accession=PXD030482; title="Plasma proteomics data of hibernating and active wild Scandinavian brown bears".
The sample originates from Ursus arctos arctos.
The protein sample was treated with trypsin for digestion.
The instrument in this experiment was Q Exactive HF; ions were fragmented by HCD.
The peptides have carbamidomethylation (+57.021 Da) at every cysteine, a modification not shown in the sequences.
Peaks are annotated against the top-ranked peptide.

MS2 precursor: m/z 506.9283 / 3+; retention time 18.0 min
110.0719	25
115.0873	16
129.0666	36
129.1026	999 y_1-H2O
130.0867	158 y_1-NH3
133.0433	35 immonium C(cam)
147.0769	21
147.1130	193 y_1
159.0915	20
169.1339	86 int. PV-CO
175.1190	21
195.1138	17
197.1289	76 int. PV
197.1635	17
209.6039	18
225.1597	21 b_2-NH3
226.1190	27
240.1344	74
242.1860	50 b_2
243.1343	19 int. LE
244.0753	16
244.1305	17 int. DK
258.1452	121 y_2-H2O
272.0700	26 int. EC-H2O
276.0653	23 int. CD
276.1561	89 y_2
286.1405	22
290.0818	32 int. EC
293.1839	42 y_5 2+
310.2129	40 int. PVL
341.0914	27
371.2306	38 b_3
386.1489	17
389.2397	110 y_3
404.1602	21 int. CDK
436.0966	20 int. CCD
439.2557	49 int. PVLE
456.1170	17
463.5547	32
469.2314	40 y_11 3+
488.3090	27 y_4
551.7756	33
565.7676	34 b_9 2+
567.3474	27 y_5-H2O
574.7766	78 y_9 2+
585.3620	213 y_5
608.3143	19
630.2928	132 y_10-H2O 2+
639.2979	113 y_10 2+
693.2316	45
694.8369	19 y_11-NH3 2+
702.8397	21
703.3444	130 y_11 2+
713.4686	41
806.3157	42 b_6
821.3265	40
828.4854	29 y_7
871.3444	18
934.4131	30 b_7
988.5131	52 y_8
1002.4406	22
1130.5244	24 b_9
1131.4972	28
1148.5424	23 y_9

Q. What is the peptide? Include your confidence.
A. LKECCDKPVLEK
Conf.: 99%